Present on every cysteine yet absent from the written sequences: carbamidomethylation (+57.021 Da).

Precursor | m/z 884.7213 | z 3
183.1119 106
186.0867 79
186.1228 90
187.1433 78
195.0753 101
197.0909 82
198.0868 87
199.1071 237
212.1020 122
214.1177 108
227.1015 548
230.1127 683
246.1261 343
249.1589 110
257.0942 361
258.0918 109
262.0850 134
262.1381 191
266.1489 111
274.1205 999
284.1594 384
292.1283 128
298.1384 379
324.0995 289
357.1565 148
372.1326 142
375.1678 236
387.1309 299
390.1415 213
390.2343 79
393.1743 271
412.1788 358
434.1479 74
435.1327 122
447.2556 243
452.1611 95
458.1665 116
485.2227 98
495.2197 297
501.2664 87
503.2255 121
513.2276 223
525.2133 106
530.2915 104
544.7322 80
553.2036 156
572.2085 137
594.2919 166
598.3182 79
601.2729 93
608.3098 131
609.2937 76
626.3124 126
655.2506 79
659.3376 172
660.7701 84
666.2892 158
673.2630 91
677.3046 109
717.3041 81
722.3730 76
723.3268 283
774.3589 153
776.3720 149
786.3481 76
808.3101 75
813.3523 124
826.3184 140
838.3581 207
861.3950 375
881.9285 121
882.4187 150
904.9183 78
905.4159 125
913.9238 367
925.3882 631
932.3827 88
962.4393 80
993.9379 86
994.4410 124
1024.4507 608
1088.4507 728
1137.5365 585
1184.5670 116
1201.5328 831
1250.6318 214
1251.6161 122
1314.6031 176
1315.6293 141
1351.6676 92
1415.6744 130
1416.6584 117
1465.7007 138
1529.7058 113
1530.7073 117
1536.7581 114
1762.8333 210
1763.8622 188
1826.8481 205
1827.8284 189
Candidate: LCTQYCPEANTILYSDEM(+15.99)GKDK (prob. 0.99)
Mods: oxidation on M18
Elemental formula: C111H174N28O41S3
Monoisotopic mass: 2651.1553 Da
Organism: Nitrospira moscoviensis
Residues whose order the peaks leave open: L1-C2, P7-A9, T11-I12, D21-K22
Marked peaks: {"246.1261": "a2", "262.1381": "y2", "274.1205": "b2", "298.1384": "int. PEA", "357.1565": "b3-H2O", "372.1326": "int. CTQ-H2O", "375.1678": "b3", "387.1309": "int. CPE", "390.1415": "int. CTQ", "390.2343": "y3", "393.1743": "int. TQY", "412.1788": "int. PEAN", "447.2556": "y4", "452.1611": "int. QYC", "458.1665": "int. CPEA", "503.2255": "b4", "513.2276": "int. PEANT", "530.2915": "y5-CH4SO", "544.7322": "y9^2+", "553.2036": "int. CTQY", "594.2919": "y5", "601.2729": "y10^2+", "626.3124": "int. PEANTI", "659.3376": "y6-CH4SO", "666.2892": "b5", "723.3268": "y6", "774.3589": "y7-CH4SO", "808.3101": "b6-H2O", "826.3184": "b6", "838.3581": "y7", "861.3950": "y8-CH4SO", "881.9285": "y16-CH4SO^2+", "904.9183": "y16-H2O^2+", "905.4159": "y16-NH3^2+", "913.9238": "y16^2+", "925.3882": "y8", "993.9379": "y17^2+", "994.4410": "y17^2+ M+1", "1024.4507": "y9-CH4SO", "1088.4507": "y9", "1137.5365": "y10-CH4SO", "1201.5328": "y10", "1351.6676": "y12-CH4SO", "1415.6744": "y12", "1465.7007": "y13-CH4SO", "1529.7058": "y13", "1530.7073": "y13 M+1", "1762.8333": "y16-CH4SO", "1826.8481": "y16"}

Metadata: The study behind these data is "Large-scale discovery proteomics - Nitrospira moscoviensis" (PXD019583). Source species: Nitrospira moscoviensis. Experimental condition: run type: fraction series; strain: M-1; genome: NZ_CP011801.1; material: cells; medium: NOB mineral salts medium with nitrite; setting: membrane bioreactor, steady state; extract: soluble protein fraction, high pH reversed-phase fractionated; fraction: high pH fraction 3. Protease used: trypsin. Acquisition instrument: Q Exactive.